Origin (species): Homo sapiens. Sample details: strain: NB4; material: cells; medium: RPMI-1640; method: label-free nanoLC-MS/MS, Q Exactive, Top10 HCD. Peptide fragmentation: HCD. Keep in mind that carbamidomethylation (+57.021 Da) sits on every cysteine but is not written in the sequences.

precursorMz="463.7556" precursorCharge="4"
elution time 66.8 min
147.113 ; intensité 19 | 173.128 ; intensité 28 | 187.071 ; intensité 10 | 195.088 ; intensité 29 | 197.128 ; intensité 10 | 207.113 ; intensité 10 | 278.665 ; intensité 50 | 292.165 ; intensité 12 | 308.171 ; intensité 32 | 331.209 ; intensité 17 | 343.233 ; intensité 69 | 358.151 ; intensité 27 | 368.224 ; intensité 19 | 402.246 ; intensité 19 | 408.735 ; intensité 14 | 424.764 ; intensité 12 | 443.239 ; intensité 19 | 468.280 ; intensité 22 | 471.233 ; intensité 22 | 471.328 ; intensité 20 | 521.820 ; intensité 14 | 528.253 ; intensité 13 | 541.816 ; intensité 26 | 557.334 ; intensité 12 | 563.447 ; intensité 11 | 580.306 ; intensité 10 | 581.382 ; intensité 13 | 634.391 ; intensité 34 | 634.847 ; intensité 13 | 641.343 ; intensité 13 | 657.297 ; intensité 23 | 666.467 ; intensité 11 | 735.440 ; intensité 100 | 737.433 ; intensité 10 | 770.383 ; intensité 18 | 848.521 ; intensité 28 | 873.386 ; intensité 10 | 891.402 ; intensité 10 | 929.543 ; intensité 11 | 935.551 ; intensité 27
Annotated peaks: 147.113 = y1 +K, 343.233 = y3 +PV, 471.328 = y4 +K, 634.391 = y5 +Y, 735.440 = y6 +T, 368.224 = y6²⁺, 848.521 = y7 +I, 424.764 = y7²⁺, 935.551 = y8 +S, 468.280 = y8²⁺, 541.816 = y9²⁺ +F, 634.847 = y11²⁺ +GE, 580.306 = y15³⁺, 308.171 = b3 +IGH, 471.233 = b4 +Y, 641.343 = b6 +LG, 770.383 = b7 +E, 443.239 = a4, 187.071 = GE internal, 195.088 = GH internal, 197.128 = PV internal, 292.165 = YK internal, 358.151 = GHY internal
Assignment: IGHYLGEFSITYKPVK
Reliability: 99%
Precursor mass error: +0.1 ppm; Matched intensity: 68%; Bond coverage: 13 of 15; Neutral mass: 1850.993 Da; Stretches of unproven order: G2-H3, P14-V15